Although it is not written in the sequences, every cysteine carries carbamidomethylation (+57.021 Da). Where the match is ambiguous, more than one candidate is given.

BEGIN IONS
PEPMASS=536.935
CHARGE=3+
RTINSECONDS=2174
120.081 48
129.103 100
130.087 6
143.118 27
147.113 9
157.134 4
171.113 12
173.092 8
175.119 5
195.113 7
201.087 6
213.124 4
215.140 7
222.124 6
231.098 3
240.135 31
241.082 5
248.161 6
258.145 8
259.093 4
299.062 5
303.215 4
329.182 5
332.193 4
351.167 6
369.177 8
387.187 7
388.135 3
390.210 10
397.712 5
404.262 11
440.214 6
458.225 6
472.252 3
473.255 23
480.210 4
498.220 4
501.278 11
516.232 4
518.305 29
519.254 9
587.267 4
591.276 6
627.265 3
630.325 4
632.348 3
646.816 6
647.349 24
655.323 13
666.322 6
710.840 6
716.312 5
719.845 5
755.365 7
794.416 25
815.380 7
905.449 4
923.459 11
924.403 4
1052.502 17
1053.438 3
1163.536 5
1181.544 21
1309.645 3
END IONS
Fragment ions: none made
Putative peptide: unknown

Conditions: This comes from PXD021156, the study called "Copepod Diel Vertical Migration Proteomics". The digestion used trypsin. The instrument in this experiment was Q Exactive; ions were fragmented by HCD.